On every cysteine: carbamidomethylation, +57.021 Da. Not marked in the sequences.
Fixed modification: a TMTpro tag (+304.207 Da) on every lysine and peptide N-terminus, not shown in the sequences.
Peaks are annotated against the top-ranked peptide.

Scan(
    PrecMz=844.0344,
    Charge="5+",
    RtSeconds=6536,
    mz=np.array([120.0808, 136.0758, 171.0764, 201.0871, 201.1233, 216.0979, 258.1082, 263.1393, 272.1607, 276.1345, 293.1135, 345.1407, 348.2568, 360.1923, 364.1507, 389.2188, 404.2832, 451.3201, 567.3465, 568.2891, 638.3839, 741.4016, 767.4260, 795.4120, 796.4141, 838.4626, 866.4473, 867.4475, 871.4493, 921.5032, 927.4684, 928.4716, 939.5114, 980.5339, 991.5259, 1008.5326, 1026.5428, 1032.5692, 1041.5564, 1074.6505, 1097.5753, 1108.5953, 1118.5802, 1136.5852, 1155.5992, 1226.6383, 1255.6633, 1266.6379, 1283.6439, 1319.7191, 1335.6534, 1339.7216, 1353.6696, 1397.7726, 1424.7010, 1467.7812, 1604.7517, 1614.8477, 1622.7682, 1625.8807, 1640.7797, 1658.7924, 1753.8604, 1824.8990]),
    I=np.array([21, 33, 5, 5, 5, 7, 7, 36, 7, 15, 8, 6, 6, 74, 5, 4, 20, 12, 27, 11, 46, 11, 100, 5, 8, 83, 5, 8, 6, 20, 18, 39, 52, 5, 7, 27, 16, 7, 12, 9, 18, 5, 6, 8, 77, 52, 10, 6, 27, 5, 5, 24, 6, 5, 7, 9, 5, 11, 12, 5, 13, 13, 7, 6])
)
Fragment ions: 263.14 -> y2 +PF, 360.19 -> y3 +P, 741.40 -> y6 +RPQ, 927.47 -> y8 +GE, 1097.58 -> y10 +GI, 404.28 -> b1 +V, 567.35 -> b2 +Y, 638.38 -> b3 +A, 767.43 -> b4 +E, 838.46 -> b5 +A, 939.51 -> b6 +T, 1026.54 -> b7 +S, 1283.64 -> b9 +QE, 921.50 -> b6-H2O, 1008.53 -> b7-H2O, 1136.59 -> b8-H2O, 1753.86 -> b14-NH3, 1824.90 -> b15-NH3, 201.09 -> AE internal, 201.12 -> SL internal, 216.10 -> SQ internal, 258.11 -> QE internal, 272.16 -> SLA internal, 276.13 -> FQ internal, 293.11 -> YE internal, 345.14 -> SQE internal, 364.15 -> YAE internal, 389.22 -> FQL internal, 120.08 -> F immonium, 136.08 -> Y immonium
Sequence: VYAEATSQESADTLAYEVSLAVFQLAGGIGERPQPPF (prob. 0.90)
Mods: only the fixed ones
Elemental formula: C184[13C]7H292N44[15N]2O61
Calculated mass: 4215.1337 Da
Explained intensity: 63%
Cleavages seen: 13 of 36
Species: Rattus norvegicus
Precursor neutral mass: 4215.136 Da
Stretches of unproven order: Q8-E9, S10-G27, G28-I29, G30-E31, R32-Q34, P36-F37

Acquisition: Derived from Rattus norvegicus. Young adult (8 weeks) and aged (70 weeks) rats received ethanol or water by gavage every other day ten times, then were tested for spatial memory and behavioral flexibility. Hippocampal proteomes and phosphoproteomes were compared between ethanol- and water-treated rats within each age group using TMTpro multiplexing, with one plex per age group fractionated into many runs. The sample: material: hippocampus; time: young adult (8 weeks old at start); tmt mix: ethanol gavage and water gavage rats; fraction: 7. Enzyme used for proteolysis: trypsin. Analysis was carried out on Q Exactive HF.